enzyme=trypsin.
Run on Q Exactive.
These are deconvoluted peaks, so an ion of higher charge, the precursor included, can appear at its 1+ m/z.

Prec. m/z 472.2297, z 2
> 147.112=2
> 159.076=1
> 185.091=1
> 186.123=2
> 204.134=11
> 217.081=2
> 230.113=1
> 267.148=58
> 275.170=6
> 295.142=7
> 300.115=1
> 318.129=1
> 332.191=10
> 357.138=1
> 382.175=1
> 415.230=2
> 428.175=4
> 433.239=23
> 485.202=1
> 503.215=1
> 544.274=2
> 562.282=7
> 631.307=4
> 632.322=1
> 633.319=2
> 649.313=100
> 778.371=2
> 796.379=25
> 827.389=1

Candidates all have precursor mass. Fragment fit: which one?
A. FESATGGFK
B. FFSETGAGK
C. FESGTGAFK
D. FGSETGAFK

B, sequence FFSETGAGK. A count of matched b and y ions gives 2 for A, 10 for B, 2 for C and 2 for D.

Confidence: very high
Explained peaks: {"y1": 147.112, "y2": 204.134, "y3": 275.170, "y4": 332.191, "y5": 433.239, "y6": 562.282, "y7": 649.313, "y8": 796.379, "b2": 295.142, "b3": 382.175, "y2-H2O": 186.123, "y5-H2O": 415.230, "y6-H2O": 544.274, "y7-H2O": 631.307, "y8-H2O": 778.371, "a2": 267.148, "int TG": 159.076, "int SE": 217.081, "int TGA": 230.113, "int SET-H2O": 300.115, "int SET": 318.129}